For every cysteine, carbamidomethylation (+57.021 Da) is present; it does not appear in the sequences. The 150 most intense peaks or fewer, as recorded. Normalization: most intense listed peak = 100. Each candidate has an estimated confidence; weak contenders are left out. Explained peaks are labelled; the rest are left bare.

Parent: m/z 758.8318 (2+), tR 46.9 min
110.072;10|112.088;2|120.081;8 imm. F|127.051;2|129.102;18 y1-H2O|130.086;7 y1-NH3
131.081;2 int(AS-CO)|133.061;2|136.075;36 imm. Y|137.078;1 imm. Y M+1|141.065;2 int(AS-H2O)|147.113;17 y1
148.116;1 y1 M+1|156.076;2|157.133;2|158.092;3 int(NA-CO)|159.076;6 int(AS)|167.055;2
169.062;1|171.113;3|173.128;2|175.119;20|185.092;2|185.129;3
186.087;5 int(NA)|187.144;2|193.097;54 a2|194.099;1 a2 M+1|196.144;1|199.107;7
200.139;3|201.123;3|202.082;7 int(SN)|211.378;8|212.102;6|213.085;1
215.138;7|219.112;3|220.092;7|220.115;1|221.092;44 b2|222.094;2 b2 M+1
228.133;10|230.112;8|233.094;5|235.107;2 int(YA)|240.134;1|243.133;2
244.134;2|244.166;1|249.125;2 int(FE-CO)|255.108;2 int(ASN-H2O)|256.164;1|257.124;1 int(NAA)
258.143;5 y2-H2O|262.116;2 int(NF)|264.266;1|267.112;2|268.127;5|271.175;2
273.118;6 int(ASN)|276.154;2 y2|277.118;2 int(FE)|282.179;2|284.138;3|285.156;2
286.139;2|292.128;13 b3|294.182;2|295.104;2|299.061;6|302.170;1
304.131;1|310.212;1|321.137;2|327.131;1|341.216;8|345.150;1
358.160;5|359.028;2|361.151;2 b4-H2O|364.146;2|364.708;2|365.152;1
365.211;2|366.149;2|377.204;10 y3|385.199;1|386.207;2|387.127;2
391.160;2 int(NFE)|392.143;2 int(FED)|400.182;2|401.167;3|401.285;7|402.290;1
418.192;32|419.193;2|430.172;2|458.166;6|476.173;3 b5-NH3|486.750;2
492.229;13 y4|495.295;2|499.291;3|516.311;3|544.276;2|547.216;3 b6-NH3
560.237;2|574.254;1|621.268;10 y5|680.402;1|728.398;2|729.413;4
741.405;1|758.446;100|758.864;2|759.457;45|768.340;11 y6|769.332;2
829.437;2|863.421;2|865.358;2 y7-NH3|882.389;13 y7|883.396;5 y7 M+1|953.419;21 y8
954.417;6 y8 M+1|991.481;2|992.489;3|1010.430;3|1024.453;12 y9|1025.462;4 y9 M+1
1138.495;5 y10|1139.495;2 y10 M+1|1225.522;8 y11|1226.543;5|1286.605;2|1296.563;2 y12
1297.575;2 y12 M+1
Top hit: GYASNAANFEDTEK (0.99)
Monoisotopic mass: 1515.6478 Da | Bond coverage: 12 of 13 | Measured neutral mass: 1515.649 Da | Stretches of unproven order: G1-Y2

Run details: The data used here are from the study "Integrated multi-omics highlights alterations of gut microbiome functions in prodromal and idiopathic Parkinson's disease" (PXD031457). Experimental condition: organism: human gut metagenome; material: feces. Digestion was done with trypsin. Which instrument? Q Exactive HF.